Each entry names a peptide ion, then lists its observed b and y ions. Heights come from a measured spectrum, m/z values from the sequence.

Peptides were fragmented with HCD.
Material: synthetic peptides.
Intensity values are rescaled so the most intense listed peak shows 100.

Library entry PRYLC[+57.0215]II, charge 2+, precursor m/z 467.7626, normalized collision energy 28
132.102 67 y1
245.186 13 y2
254.161 5 b2
345.673 28 b5^2
417.224 5 b3
530.309 30 b4
690.339 100 b5
803.423 36 b6

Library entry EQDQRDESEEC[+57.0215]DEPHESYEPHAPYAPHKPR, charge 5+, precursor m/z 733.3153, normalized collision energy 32
175.119 4 y1
258.108 9 b2
269.166 8 y4^2
272.172 20 y2
317.693 24 y5^2
353.211 7 y6^2
391.881 14 y10^3
400.267 17 y3
424.232 50 y11^3
434.743 5 y7^2
483.269 73 y8^2
518.788 45 y9^2
537.326 9 y4
587.317 8 y10^2
634.378 38 y5
635.844 44 y11^2
639.311 15 y16^3
671.662 28 y17^3
753.019 8 y19^3
806.362 13 y20^3
825.413 8 y14^2
849.377 16 y21^3
868.479 9 y7
889.934 11 y15^2
892.391 6 y22^3
921.401 5 y23^3
942.850 4 b15^2
958.464 5 y16^2
965.532 100 y8
1006.990 11 y17^2
1036.569 20 y9
1117.439 7 b9
1196.941 7 b19^2
1246.482 7 b10

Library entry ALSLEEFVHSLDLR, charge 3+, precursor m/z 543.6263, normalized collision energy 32
175.119 11 y1
185.128 60 b2
272.160 14 b3
288.203 54 y2
370.706 27 y6^2
403.230 7 y3
420.240 9 y7^2
493.775 16 y8^2
516.314 12 y4
558.296 22 y9^2
603.346 59 y5
613.824 30 b11^2
622.817 52 y10^2
679.359 23 y11^2
722.875 94 y12^2
727.880 8 b13^2
740.405 100 y6
779.417 3 y13^2
839.473 39 y7
986.542 26 y8
1115.584 17 y9
1226.642 2 b11
1244.627 11 y10

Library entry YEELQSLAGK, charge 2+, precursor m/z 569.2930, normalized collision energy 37
147.113 36 y1
204.134 53 y2
275.171 76 y3
293.113 100 b2
358.719 2 y7^2
388.255 33 y4
422.156 25 b3
475.287 72 y5
603.346 31 y6
716.430 39 y7
845.473 52 y8
974.515 20 y9

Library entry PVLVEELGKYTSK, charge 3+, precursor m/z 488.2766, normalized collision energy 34
147.113 32 y1
197.128 100 b2
234.145 16 y2
310.213 32 b3
335.193 12 y3
342.190 14 y6^2
398.732 11 y7^2
409.281 9 b4
463.253 7 y8^2
498.256 20 y4
527.774 20 y9^2
538.324 12 b5
577.309 33 y10^2
633.851 43 y11^2
683.372 67 y6
683.385 67 y12^2
796.456 22 y7
925.499 18 y8
1054.542 33 y9
1153.610 10 y10

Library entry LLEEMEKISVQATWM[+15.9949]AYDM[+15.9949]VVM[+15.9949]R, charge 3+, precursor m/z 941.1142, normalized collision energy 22
175.119 30 y1
227.175 19 b2
322.154 61 y2
356.218 13 b3
421.223 55 y3
582.248 27 y9^2
650.844 22 b11^2
667.327 16 y5
675.288 54 y10^2
686.363 24 b12^2
725.812 40 y11^2
736.887 24 b13^2
761.330 19 y12^2
782.354 77 y6
825.360 29 y13^2
873.439 17 b7
874.894 21 y14^2
903.444 73 b15^2
945.417 71 y7
986.523 39 b8
1016.454 100 y8
1073.555 23 b9
1163.489 65 y9
1172.623 27 b10
1300.682 27 b11
1349.569 37 y10
1371.719 22 b12
1450.616 22 y11
1472.766 30 b13

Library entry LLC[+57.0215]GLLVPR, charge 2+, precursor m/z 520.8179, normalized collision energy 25
175.119 2 y1
227.175 36 b2
272.172 30 y2
299.208 1 y5^2
371.240 23 y3
387.206 18 b3
407.734 67 y7^2
444.228 11 b4
464.276 15 y8^2
484.324 35 y4
557.312 9 b5
597.408 10 y5
654.430 52 y6
670.396 5 b6
769.464 4 b7
814.460 100 y7
866.517 1 b8
927.544 5 y8

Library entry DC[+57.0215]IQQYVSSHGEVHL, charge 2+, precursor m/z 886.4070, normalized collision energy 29
132.102 4 y1
269.161 41 y2
276.065 100 b2
368.229 10 y3
389.149 34 b3
497.272 7 y4
517.208 25 b4
554.293 21 y5
645.266 16 b5
691.352 21 y6
692.336 12 y12^2
748.878 14 y13^2
778.384 19 y7
808.329 16 b6
820.860 13 b14^2
865.416 62 y8
907.398 7 b7
964.485 50 y9
1127.548 47 y10
1255.607 20 y11
1383.665 13 y12

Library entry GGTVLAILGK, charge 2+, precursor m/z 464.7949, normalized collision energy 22
115.050 1 b2
147.113 2 y1
204.134 16 y2
216.098 13 b3
307.715 1 y6^2
315.166 11 b4
317.218 14 y3
357.250 5 y7^2
407.773 6 y8^2
428.250 6 b5
430.302 12 y4
436.284 1 y9^2
499.287 4 b6
501.340 44 y5
612.372 3 b7
614.424 100 y6
713.492 23 y7
725.456 1 b8
782.477 1 b9
814.540 2 y8

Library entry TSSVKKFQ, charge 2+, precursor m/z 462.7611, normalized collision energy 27
147.076 55 y1
189.087 53 b2
294.145 14 y2
368.721 100 y6^2
412.237 100 y7^2
422.240 20 y3
550.335 50 y4
649.403 23 y5
736.435 93 y6
778.446 24 b7

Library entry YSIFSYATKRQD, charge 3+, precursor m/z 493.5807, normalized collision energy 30
134.045 22 y1
251.103 28 b2
441.227 15 y7^2
484.743 40 y8^2
558.278 89 y9^2
598.287 48 b5
614.820 58 y10^2
647.347 18 y5
658.336 100 y11^2
718.384 24 y6
881.448 14 y7
968.480 19 y8
1115.548 9 y9

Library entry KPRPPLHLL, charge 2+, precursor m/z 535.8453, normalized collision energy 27
132.102 2 y1
226.155 3 b2
245.186 12 y2
382.245 10 y3
382.256 10 b3
413.756 99 b7^2
470.298 100 b8^2
471.798 8 y8^2
479.309 15 b4
689.434 22 y6
689.446 22 b6
826.505 16 b7
942.588 12 y8

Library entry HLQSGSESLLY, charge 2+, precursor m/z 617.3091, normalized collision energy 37
182.081 100 y1
251.150 38 b2
295.165 34 y2
379.209 9 b3
466.241 8 b4
523.262 17 b5
610.294 24 b6
711.356 6 y6
739.337 47 b7
826.369 95 b8
939.453 55 b9
1052.537 7 b10

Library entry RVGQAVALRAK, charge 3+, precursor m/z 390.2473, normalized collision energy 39
147.113 32 y1
218.150 6 y2
244.171 8 y4^2
256.177 7 b2
313.198 17 b3
374.251 9 y3
441.257 75 b4
487.335 26 y4
512.294 44 b5
558.372 100 y5
657.441 11 y6
728.478 8 y7